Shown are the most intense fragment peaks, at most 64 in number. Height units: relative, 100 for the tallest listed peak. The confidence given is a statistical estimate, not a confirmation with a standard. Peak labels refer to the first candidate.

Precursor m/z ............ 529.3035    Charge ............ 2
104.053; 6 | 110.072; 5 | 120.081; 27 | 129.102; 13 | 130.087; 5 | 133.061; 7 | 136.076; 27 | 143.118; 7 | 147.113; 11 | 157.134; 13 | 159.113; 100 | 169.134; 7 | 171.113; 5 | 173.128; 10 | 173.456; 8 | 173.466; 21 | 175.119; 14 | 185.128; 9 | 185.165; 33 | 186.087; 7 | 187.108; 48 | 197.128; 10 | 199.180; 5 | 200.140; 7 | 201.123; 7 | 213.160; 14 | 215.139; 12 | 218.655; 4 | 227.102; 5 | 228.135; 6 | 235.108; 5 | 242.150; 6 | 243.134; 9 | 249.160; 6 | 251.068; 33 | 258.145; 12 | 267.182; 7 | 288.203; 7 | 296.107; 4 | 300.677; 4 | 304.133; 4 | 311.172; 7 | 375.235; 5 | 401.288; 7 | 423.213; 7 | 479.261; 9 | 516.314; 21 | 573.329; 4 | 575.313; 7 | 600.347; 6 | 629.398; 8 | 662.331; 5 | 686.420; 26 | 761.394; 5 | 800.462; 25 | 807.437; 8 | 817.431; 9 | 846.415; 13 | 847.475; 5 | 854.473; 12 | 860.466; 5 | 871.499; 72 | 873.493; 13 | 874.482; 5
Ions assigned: y1 +R 175.119, y2 +I 288.203, y3 +I 401.288, y4 +D 516.314, y5 +I 629.398, y6 +G 686.420, y7 +N 800.462, y8 +A 871.499, b2 +SV 187.108, b3 +A 258.145, y8-17 854.473, a2 159.113, VA-28 internal 143.118, VA internal 171.113, AN internal 186.087
Leading candidate: SVANGIDIIR
How sure: 0.99
Chemical formula: C45H80N14O15 | Share of listed intensity explained: 45% | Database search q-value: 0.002 | Observed mass: 1056.592 Da

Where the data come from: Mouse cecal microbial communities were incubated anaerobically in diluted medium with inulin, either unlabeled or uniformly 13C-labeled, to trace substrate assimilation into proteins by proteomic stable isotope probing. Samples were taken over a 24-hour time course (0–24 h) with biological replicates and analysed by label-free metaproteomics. For digestion, trypsin was used. Instrument: Orbitrap Fusion; fragmentation: HCD.